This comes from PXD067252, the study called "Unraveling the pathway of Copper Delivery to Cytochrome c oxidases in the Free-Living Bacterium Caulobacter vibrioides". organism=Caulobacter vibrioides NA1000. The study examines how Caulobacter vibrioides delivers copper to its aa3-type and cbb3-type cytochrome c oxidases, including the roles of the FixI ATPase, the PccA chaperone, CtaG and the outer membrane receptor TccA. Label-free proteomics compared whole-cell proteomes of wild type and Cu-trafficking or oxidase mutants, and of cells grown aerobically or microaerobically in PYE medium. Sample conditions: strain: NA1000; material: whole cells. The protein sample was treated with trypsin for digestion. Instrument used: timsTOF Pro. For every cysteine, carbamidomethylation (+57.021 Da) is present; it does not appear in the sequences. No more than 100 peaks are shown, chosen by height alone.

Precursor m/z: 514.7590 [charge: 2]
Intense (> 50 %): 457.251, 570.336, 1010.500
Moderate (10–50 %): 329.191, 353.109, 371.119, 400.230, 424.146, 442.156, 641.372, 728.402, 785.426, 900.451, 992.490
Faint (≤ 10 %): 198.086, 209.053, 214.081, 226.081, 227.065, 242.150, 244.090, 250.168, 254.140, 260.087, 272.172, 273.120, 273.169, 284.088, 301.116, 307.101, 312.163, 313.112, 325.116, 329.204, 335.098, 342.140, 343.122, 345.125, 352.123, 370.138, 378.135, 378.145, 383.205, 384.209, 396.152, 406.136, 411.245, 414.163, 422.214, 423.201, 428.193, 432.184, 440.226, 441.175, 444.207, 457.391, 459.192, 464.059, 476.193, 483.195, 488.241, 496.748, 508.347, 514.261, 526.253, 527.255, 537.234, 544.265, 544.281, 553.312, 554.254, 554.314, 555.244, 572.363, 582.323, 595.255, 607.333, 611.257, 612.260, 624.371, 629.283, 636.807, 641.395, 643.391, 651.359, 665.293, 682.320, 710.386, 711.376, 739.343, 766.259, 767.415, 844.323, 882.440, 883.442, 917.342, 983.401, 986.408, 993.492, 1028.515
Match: QDGSALGAGPR 0.99
Error: -1.2 ppm | Explained intensity: 57% | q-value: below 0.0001 | Protein match: NADH-quinone oxidoreductase (nuoG, A0A0H3C8S6) | Organism: Caulobacter vibrioides | Observed mass: 1027.503 Da | Order not fixed by the main ion series: P10-R11
Matched peaks: b2-H2O (226.081), b2-NH3 (227.065), internal-ALG (242.150), b2 (244.090), internal-DGS (260.087), y2 (272.172), a3 (273.120), b3-NH3 (284.088), b3 (301.116), y3-NH3 (312.163), y3 (329.191), b4-H2O (370.138), b4-NH3 (371.119), y4-NH3 (383.205), y9-H2O++ (384.209), y4 (400.230), y5-NH3 (440.226), b5-H2O (441.175), b5-NH3 (442.156), y5 (457.251), y6-NH3 (553.312), b6-H2O (554.254), y6-NH3 M+1 (554.314), b6-NH3 (555.244), y6 (570.336), b7 (629.283), y7 (641.372), b8-H2O (682.320), y8-NH3 (711.376), y8 (728.402), b9-H2O (739.343), y9-H2O (767.415), y9 (785.426), y10-H2O (882.440), y10-H2O M+1 (883.442), y10 (900.451), precursor (1028.515)